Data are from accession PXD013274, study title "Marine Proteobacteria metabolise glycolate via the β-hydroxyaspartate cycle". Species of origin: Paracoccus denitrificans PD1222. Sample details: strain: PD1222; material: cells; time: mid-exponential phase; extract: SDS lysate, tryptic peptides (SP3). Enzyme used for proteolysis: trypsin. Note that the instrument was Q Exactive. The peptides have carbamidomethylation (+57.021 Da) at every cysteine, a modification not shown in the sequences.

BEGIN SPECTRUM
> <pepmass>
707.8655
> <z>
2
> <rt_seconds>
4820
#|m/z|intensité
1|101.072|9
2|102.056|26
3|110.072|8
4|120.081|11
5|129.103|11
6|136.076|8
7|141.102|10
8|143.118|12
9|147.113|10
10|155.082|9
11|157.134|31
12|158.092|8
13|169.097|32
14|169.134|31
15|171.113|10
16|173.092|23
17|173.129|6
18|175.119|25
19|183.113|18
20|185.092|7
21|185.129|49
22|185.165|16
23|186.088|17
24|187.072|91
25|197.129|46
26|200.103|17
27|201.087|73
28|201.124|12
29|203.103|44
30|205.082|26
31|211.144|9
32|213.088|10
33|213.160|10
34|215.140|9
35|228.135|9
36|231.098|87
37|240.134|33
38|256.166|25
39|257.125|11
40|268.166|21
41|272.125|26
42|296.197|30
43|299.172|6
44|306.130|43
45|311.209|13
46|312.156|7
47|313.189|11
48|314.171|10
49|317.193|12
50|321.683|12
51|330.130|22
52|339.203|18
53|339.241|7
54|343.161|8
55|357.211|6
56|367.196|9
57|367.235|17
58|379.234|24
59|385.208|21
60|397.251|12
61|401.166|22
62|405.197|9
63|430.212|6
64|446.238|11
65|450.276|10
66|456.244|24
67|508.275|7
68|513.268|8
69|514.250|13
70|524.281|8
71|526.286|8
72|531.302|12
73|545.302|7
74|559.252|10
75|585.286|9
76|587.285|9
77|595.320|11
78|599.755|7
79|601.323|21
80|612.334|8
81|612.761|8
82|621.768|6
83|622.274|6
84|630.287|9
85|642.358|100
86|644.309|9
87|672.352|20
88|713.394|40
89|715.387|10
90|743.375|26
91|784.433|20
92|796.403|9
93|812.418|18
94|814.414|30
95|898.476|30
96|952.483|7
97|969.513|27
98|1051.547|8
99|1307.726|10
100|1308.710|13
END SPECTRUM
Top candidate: ALAEAMGVAPVVTEG, 0.99
Mods: none | Elemental formula: C61H103N15O21S | Matched intensity: 32% | Bonds covered: 11 of 14 | From protein: Ppx/GppA phosphatase (Pden_1303, A1B1L4) | Residues: 499-513 | Species: Paracoccus denitrificans | Measured neutral mass: 1413.716 Da
Annotation:
187.07 y2-18
185.13 b2
306.13 y3
157.13 a2
814.41 b9
296.20 int. PVV
102.06 Imm-E
743.38 b8
205.08 y2
272.13 int. AEA
256.17 b3
456.24 b5
601.32 y6
268.17 int. VAP
385.21 b4
672.35 y7
367.24 int. VAPV
314.17 int. LAE
796.40 b9-18
644.31 b7
367.20 b4-18
587.29 b6
405.20 y4
228.14 int. GVA
526.29 int. PVVTE
357.21 a4
Probably co-isolated: AEEALAQVPAAVANAAPVEAAR [z=3] - y1 175.12, b2 201.09, y3 317.19, b3 330.13, b4 401.17, y4 446.24, b5 514.25, y5 545.30, b6 585.29, y6 642.36, y7 713.39, y8 784.43, b8 812.42, y9 898.48, y10 969.51, b11 1051.55